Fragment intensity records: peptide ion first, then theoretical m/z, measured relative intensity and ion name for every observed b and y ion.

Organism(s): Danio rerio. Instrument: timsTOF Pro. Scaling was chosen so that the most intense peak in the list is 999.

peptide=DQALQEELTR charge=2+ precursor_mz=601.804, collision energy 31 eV
244.093,337 b2
276.167,73 y2
315.130,624 b3
389.251,180 y3
428.214,31 b4
518.293,128 y4
556.273,125 b5
647.336,337 y5
685.315,142 b6
775.394,999 y6
888.479,135 y7
927.442,73 b8
959.516,260 y8

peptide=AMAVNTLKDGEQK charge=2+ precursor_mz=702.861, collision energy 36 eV
274.122,646 b3
275.171,576 y2
373.190,482 b4
461.235,635 y4
487.233,282 b5
576.262,106 y5
588.281,435 b6
704.357,999 y6
817.441,540 y7
918.489,458 y8
944.487,106 b9
1032.532,106 y9
1131.600,235 y10

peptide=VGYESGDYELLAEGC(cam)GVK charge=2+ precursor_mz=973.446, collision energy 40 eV
246.181,258 y2
303.203,460 y3
320.160,314 b3
449.203,471 b4
463.233,281 y4
520.255,797 y5
536.235,449 b5
593.257,517 b6
649.297,382 y6
708.284,977 b7
720.334,999 y7
833.419,270 y8
871.347,382 b8
946.503,337 y9
1000.389,573 b9
1075.545,505 y10
1226.558,101 b11
1238.609,213 y11
1353.635,393 y12

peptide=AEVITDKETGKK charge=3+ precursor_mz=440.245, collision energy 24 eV
201.087,285 b2
275.208,171 y2
300.155,57 b3
345.711,102 y6^2
403.224,404 y7^2
433.277,143 y4
453.748,999 y8^2
510.290,734 y9^2
559.824,665 y10^2
562.320,216 y5
624.346,147 y11^2
690.414,232 y6
805.441,155 y7
906.489,436 y8
1019.573,41 y9

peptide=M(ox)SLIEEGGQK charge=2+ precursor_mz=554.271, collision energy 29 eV
235.075,105 b2
332.193,41 y3
348.159,229 b3
389.214,137 y4
461.243,243 b4
518.257,257 y5
590.285,257 b5
647.299,710 y6
760.384,999 y7
873.468,229 y8
960.500,110 y9

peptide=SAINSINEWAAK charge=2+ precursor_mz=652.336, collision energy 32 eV
218.150,584 y2
272.160,722 b3
289.187,676 y3
386.203,353 b4
473.235,999 b5
475.266,799 y4
586.320,553 b6
604.309,369 y5
700.362,323 b7
718.352,569 y6
831.436,292 y7
918.468,154 y8
1015.484,200 b9
1032.511,661 y9
1086.521,553 b10
1145.595,138 y10

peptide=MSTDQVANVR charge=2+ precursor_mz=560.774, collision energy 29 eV
219.080,102 b2
274.187,69 y2
320.127,81 b3
388.230,352 y3
435.154,145 b4
459.267,999 y4
558.336,881 y5
563.213,201 b5
662.281,71 b6
686.394,197 y6
733.319,43 b7
801.421,201 y7
847.361,75 b8
902.469,146 y8
946.430,83 b9
989.501,149 y9